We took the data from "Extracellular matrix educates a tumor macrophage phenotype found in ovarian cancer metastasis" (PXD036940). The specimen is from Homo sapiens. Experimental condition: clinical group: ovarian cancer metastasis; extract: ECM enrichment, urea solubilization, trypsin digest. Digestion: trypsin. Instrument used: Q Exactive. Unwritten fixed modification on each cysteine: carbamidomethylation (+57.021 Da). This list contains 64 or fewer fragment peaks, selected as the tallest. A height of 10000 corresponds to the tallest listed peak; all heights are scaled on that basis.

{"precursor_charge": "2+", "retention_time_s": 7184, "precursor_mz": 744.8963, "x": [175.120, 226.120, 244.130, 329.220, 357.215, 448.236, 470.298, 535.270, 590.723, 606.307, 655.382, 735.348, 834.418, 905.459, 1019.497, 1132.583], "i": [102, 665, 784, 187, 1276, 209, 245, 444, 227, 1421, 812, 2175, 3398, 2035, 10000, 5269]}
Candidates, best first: {"[+43.0058]-SLLINAVEASCIR": 0.90}
PTMs: carbamylation on the N-terminus; Formula: C62H109N19O21S; Monoisotopic mass: 1487.7766 Da; Intensity explained: 99%; Backbone bonds with an ion: 10 of 12; Neutral mass: 1487.778 Da; Order not shown by the fragments: S1-L2, C11-I12
Matched peaks: 175.120: y1, 226.120: b2-H2O, 244.130: b2, 329.220: a3, 357.215: b3, 448.236: y3, 470.298: b4, 535.270: y4, 606.307: y5, 655.382: b6, 735.348: y6, 834.418: y7, 905.459: y8, 1019.497: y9, 1132.583: y10